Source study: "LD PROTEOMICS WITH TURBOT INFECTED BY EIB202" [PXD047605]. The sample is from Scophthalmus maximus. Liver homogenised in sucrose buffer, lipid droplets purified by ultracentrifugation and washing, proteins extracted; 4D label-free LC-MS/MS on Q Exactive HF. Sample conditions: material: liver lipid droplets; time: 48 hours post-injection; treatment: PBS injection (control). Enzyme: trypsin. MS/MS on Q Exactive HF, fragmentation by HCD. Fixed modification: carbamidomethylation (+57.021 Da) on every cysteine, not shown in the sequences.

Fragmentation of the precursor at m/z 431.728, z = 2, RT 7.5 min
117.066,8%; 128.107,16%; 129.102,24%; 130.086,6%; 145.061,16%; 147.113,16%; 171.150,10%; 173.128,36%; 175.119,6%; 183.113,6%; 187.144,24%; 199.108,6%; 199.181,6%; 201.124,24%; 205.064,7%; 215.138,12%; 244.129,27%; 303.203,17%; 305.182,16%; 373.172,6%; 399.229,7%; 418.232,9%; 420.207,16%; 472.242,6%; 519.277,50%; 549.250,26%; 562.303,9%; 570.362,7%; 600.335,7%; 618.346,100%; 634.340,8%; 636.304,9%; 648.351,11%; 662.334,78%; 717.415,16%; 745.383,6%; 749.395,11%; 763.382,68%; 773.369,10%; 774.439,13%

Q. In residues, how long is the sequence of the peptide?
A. Peptide length = 8 residues.

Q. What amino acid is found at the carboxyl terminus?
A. K (lysine).

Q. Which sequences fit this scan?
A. VTLEDGTK, 99%

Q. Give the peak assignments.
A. 147.113 (y(1)); 305.182 (y(3)); 420.207 (y(4)); 549.250 (y(5)); 662.334 (y(6)); 763.382 (y(7)); 201.124 (b(2)); 129.102 (y(1)-H2O); 130.086 (y(1)-NH3); 183.113 (b(2)-H2O); 173.128 (a(2))
Probable co-eluting peptide: SGVVTDGVK (2+), giving 145.061 (b(2)); 244.129 (b(3)); 303.203 (y(3)); 418.232 (y(4)); 519.277 (y(5)); 618.346 (y(6)); 717.415 (y(7)); 774.439 (y(8))